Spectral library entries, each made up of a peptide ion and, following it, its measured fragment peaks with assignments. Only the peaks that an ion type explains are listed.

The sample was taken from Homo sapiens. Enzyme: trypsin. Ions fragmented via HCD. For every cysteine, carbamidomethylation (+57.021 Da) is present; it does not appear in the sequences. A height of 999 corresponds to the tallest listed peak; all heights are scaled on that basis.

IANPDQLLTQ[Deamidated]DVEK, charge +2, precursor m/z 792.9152
- 101.0717: 118 (immonium Q)
- 102.0557: 135 (immonium E)
- 129.1031: 361 (y1-H2O)
- 130.0872: 239 (y1-NH3)
- 147.1138: 424 (y1)
- 157.1345: 582 (a2)
- 185.1298: 999 (b2)
- 258.1464: 180 (y2-H2O)
- 276.1576: 174 (y2)
- 282.1473: 58 (b3-NH3)
- 299.1733: 617 (b3)
- 327.1309: 59 (NPD internal)
- 341.1473: 411 (PDQ internal)
- 346.1266: 67 (TQ[Deamidated]D internal)
- 375.2256: 134 (y3)
- 454.2347: 212 (PDQL internal)
- 490.2525: 196 (y4)
- 567.3139: 74 (PDQLL internal)
- 619.2948: 210 (y5)
- 635.3162: 142 (y11-NH3++)
- 643.8312: 697 (y11++)
- 700.8493: 228 (y12++)
- 720.3461: 682 (y6)
- 734.3859: 61 (b7-H2O)
- 833.4308: 828 (y7)
- 946.5157: 442 (y8)
- 1057.5436: 203 (y9-NH3)
- 1074.5758: 257 (y9)
- 1286.6571: 871 (y11)
Chance of being right: 99%